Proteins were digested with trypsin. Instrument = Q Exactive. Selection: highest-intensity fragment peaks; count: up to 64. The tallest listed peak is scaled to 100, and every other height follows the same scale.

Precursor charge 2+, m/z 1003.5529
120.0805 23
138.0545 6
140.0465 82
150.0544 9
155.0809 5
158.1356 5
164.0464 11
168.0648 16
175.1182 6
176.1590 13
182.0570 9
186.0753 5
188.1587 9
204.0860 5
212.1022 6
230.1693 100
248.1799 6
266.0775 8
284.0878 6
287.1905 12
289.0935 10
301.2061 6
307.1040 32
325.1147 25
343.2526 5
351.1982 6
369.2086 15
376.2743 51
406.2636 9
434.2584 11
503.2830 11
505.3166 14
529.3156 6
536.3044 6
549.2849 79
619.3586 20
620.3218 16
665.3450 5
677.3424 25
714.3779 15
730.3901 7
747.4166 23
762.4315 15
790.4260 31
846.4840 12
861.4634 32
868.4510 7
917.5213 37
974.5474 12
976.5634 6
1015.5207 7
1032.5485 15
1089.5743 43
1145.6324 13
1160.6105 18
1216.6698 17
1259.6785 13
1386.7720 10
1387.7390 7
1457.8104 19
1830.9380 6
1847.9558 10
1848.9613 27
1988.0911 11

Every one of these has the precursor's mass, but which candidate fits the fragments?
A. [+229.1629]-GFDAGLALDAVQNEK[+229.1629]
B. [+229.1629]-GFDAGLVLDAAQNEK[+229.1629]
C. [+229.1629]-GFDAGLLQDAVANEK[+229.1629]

(A)
A count of matched b and y ions gives 23 for A, 15 for B and 13 for C.

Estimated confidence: very strong, 99%
Labelled peaks: 376.2743 is y1; 505.3166 is y2; 619.3586 is y3; 747.4166 is y4; 846.4840 is y5; 917.5213 is y6; 1032.5485 is y7; 1145.6324 is y8; 1216.6698 is y9; 1386.7720 is y11; 1457.8104 is y12; 287.1905 is b1; 434.2584 is b2; 549.2849 is b3; 620.3218 is b4; 677.3424 is b5; 790.4260 is b6; 861.4634 is b7; 974.5474 is b8; 1089.5743 is b9; 1160.6105 is b10; 1259.6785 is b11; 1387.7390 is b12; 730.3901 is y4-NH3; 1015.5207 is y7-NH3; 406.2636 is a2; 762.4315 is a6; 120.0805 is Imm-F; 230.1693 is whole tag